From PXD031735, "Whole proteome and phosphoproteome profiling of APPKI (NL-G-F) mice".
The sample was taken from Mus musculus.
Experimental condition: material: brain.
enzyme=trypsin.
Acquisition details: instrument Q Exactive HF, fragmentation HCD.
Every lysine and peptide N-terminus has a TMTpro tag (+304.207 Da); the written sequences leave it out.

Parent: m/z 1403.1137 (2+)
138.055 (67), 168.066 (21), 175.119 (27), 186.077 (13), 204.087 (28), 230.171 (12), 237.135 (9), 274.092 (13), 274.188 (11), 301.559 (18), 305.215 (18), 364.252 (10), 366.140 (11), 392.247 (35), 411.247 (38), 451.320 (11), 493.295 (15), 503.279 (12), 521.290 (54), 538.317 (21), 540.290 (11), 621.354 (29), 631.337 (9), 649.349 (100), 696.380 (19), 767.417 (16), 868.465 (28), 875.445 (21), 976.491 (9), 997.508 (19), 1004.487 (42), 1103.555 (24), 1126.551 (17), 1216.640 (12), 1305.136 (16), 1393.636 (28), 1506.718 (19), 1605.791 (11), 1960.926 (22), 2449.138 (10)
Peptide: SEQPEEVLS[Phospho]S[Phospho]EEETAGVEHVR - very high
Modified residues: phosphorylation on S9 and phosphorylation on S10; Mass error: +0.5 ppm; Intensity explained: 64%; Bonds covered: 16 of 20; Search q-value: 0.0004; From protein: Receptor-type tyrosine-protein phosphatase N2 (Ptprn2, P80560); Residues: 414-434; Species: Mus musculus; Order not shown by the fragments: P4-E5, S9-E11, G16-V17
Fragment matches: {"y1": 175.119, "int HV": 237.135, "y2": 274.188, "tag ion": 305.215, "a1": 364.252, "b1": 392.247, "y3": 411.247, "a2": 493.295, "b2-H2O": 503.279, "b2": 521.290, "y4": 540.290, "a3": 621.354, "b3-H2O": 631.337, "b3": 649.349, "y6": 696.380, "y7": 767.417, "y8": 868.465, "b5": 875.445, "a6": 976.491, "y9": 997.508, "b6": 1004.487, "b7": 1103.555, "y10": 1126.551, "b8": 1216.640}